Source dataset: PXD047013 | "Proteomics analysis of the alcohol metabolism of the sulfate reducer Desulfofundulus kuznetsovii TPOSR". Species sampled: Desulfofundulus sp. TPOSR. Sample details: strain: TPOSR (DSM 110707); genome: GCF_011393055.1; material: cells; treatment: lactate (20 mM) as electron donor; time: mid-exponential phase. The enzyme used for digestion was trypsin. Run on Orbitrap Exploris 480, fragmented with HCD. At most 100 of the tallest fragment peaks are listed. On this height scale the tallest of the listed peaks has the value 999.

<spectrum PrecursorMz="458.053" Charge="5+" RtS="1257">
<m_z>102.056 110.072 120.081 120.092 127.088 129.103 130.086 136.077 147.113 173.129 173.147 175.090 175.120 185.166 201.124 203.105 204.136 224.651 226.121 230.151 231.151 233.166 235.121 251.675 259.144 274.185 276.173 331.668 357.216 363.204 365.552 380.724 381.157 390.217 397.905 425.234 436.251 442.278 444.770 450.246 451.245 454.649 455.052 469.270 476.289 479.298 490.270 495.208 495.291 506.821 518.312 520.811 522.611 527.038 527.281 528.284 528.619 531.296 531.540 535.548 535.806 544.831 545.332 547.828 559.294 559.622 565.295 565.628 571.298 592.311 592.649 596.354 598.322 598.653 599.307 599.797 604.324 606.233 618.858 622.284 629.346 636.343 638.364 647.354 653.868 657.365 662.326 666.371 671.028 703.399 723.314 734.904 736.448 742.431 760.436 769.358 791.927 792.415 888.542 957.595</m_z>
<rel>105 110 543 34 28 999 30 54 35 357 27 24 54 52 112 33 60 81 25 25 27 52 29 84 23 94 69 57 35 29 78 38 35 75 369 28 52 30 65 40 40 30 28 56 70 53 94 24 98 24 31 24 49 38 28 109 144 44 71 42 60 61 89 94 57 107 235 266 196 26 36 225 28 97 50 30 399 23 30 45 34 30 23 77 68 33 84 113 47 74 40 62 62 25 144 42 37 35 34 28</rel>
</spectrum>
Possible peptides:
  FKSLVENHGGEVTKLEKWGK (very high)
PTMs: none; Molecular formula: C104H164N28O30; Monoisotopic mass: 2285.2168 Da; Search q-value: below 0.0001; Protein: Small ribosomal subunit protein bS6 (rpsF, A0A1M6D3X8); Position in protein: 26-45; Order not shown by the fragments: F1-K2, G9-E11
Identified fragments: 102.056 imm E, 110.072 imm H, 120.081 imm F, 129.103 y1-H2O, 130.086 y1-NH3, 147.113 y1, 204.136 y2, 259.144 b2-NH3, 276.173 b2, 363.204 b3, 380.724 y6++, 381.157 int. ENH, 390.217 y3, 436.251 y7-NH3++, 444.770 y7++, 454.649 precursor-NH3^5, 476.289 b4, 490.270 y13+++, 495.291 y8++, 518.312 y4, 528.284 y14+++, 528.619 y14+++ isotope, 544.831 y9++, 571.298 y15+++, 599.797 b11++, 604.324 y16+++, 629.346 y5-H2O, 647.354 y5, 657.365 y12-H2O++, 666.371 y12++, 671.028 y18+++, 734.904 y13++, 742.431 y6-H2O, 760.436 y6, 791.927 y14++, 888.542 y7